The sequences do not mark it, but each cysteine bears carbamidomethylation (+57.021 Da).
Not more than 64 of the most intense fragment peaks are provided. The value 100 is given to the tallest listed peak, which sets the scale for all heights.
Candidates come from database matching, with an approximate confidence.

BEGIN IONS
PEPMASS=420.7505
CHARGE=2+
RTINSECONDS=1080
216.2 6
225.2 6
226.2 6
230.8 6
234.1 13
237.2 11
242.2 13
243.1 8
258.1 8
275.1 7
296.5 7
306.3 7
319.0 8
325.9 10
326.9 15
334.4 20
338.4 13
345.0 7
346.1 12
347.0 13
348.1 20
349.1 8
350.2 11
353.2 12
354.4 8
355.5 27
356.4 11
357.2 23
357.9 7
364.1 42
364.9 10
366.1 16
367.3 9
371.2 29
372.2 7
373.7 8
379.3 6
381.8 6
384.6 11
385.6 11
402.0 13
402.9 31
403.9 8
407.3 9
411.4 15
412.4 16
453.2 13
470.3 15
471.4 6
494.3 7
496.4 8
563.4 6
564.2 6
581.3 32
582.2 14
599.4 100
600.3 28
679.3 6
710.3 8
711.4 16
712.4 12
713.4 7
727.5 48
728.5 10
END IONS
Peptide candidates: {"LKEVHSK": "95%"}
Modified residues: none | Calculated monoisotopic mass: 839.4865 Da | Error: -0.1 ppm | Matched intensity: 38% | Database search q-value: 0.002 | Neutral mass: 839.486 Da | Order not shown by the fragments: E3-H5, S6-K7
Identified fragments: 216.2: y2-H2O, 225.2: b2-NH3, 234.1: y2, 242.2: b2, 353.2: b3-H2O or y3-H2O, 364.1: y6++, 371.2: y3 or b3, 453.2: b4-NH3 or y4-NH3, 470.3: y4 or b4, 599.4: y5, 600.3: y5 iso1, 710.3: y6-NH3, 727.5: y6, 728.5: y6 iso1

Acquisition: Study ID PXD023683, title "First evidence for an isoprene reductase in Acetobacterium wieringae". Experimental condition: organism: enrichment culture (Acetobacterium wieringae and Comamonas sp.); material: cells; medium: H2/bicarbonate minimal medium; treatment: isoprene; time: 10 days. Digestion protease: trypsin. Acquired on Orbitrap Fusion Lumos with HCD. The fragment scans are low resolution (about ±0.5 m/z).